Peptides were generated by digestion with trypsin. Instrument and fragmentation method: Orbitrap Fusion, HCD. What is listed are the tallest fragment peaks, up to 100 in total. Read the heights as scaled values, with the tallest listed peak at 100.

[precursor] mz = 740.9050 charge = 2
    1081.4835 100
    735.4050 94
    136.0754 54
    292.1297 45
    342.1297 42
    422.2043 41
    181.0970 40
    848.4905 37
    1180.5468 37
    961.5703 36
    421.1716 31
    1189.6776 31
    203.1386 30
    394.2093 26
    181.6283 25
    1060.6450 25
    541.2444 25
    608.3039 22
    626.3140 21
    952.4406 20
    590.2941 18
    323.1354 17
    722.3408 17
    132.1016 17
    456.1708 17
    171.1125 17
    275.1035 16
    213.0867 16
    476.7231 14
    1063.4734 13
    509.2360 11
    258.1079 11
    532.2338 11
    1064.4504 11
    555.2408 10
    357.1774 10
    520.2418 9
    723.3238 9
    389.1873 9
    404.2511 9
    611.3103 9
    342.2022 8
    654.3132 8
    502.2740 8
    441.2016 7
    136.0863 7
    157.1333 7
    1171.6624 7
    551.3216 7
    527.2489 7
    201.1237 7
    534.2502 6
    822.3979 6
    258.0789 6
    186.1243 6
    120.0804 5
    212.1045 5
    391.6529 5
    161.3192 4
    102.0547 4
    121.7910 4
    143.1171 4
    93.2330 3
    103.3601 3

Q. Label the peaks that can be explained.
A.
102.0547  immonium E
120.0804  immonium F
136.0754  immonium Y
275.1035  b2-NH3
292.1297  b2
342.2022  int(EVI)
357.1774  int(QEV)
404.2511  y4
421.1716  b3
520.2418  b4
551.3216  y5
735.4050  y7
848.4905  y8
961.5703  y9
1060.6450  y10
1171.6624  y11-H2O
1189.6776  y11

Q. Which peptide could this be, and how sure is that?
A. YQEVILPSFGLSK
Est. probability: 0.99

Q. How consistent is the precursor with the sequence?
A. Theory gives m/z 740.9059; the error is then -1.3 ppm.

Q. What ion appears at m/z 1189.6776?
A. What appears at m/z 1189.6776 is y11, namely the last 11 residues (EVILPSFGLSK), charge 1+.